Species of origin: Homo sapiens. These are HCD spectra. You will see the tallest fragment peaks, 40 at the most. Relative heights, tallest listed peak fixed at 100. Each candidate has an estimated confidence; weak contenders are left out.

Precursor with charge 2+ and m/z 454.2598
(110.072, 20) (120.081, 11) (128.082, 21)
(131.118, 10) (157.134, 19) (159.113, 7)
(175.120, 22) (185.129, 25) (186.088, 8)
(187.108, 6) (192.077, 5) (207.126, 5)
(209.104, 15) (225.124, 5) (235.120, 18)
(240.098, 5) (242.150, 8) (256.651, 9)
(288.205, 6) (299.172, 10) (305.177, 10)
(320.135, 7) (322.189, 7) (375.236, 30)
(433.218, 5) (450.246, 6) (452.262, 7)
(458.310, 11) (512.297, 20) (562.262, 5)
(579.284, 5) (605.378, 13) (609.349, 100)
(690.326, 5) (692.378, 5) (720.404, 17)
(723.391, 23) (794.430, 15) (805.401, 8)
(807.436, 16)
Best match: LANPHSLR (confidence 0.99)
Molecular formula: C39H66N14O11; Backbone bonds with an ion: 7 of 7; Protein match: Ephrin type-A receptor 1 (EPHA1, P21709); Position in protein: 884-891; Species: Homo sapiens; Residues the ladder does not order: none
Peak identities: 110.072 is imm(H), 157.134 is a_2, 175.120 is y_1, 185.129 is b_2, 186.088 is AN internal, 207.126 is PH-28 internal, 235.120 is PH internal, 256.651 is y_4(2+), 288.205 is y_2, 299.172 is b_3, 305.177 is y_5(2+), 375.236 is y_3, 512.297 is y_4, 609.349 is y_5, 723.391 is y_6, 794.430 is y_7